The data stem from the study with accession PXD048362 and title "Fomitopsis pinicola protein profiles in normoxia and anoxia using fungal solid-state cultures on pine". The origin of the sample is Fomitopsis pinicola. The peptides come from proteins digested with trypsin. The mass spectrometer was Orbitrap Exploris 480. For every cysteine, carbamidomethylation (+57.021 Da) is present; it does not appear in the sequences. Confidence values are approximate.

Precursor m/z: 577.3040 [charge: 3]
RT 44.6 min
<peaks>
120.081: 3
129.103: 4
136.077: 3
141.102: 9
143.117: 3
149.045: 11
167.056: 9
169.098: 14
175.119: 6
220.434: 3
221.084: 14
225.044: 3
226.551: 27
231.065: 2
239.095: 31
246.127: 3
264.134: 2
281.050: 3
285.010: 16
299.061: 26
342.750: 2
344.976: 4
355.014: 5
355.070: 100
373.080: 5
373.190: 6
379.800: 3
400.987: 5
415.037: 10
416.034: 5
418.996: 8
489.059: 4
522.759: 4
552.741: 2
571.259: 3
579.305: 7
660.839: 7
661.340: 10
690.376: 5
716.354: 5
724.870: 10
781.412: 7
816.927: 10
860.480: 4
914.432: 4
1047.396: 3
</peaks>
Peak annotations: immonium Y 136.077, a2+ 141.102, b2+ 169.098, y1+ 175.119, y6++ 373.190, y10++ 579.305, y11++ 660.839, y11++ isotope 661.340, y12-NH3++ 716.354, y12++ 724.870, y13++ 781.412, y14++ 816.927
Sequences that fit:
1) PAIQYIIADNGRQDR (99%)
Elemental formula: C74H120N24O24
Precursor mass error: -0.3 ppm
Protein: DUF1793-domain-containing protein (FOMPIDRAFT_1054860, S8EYX6)
Measured neutral mass: 1728.890 Da
Termini: one end was not made by the enzyme
Residues the ladder does not order: I6-D9, N10-D14